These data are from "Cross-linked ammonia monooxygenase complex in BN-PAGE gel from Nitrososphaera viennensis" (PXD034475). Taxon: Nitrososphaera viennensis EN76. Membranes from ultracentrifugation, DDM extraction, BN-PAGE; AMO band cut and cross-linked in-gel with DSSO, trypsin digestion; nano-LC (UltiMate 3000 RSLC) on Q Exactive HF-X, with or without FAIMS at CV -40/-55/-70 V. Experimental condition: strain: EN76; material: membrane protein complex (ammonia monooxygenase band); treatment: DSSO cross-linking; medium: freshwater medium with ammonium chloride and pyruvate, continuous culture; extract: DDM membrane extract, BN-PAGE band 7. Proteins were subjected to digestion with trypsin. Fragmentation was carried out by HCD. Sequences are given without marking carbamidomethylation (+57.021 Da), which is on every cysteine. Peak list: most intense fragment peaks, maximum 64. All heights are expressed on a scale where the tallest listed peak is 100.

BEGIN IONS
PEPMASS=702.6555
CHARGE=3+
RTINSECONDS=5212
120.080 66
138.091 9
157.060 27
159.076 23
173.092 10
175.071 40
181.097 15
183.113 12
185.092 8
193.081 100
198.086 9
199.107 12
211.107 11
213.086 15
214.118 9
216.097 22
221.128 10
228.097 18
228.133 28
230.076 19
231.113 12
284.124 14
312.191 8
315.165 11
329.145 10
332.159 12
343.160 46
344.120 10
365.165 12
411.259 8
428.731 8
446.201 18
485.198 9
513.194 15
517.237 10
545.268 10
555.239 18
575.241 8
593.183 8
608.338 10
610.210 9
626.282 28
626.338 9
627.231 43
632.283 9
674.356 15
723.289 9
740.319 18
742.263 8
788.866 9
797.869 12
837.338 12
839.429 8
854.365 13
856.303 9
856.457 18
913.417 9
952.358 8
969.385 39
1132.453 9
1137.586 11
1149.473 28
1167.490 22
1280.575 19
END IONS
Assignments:
* 193.081 = y2+
* 365.165 = y4+
* 1137.586 = y11+
* 228.133 = b2+
* 343.160 = b3+
* 555.239 = b5+
* 626.282 = b6+
* 740.319 = b7+
* 854.365 = b8+
* 969.385 = b9+
* 1167.490 = b11+
* 1280.575 = b12+
* 175.071 = y2-H2O+
* 211.107 = b2-NH3+
* 723.289 = b7-NH3+
* 837.338 = b8-NH3+
* 952.358 = b9-NH3+
* 1149.473 = b11-H2O+
* 315.165 = a3+
* 159.076 = AS internal
* 173.092 = TA internal
* 181.097 = PT-H2O internal
* 185.092 = DP-CO internal
* 198.086 = NT-H2O internal
* 199.107 = PT internal
* 213.086 = DP internal
* 214.118 = VN internal
* 216.097 = NT internal
* 230.076 = ND internal
* 284.124 = PDA internal
* 312.191 = PTL internal
* 344.120 = NND internal
* 411.259 = PTLV internal
* 627.231 = PDANND internal
* 120.080 = immonium F
Rank 1: INDPDANNDPTLVNTFTASS [0.99]
Error: -4.9 ppm
Intensity explained: 70%
Source protein: Uncharacterized protein (NVIE_016740, A0A060HS03)
Organism: Nitrososphaera viennensis
Measured neutral mass: 2104.945 Da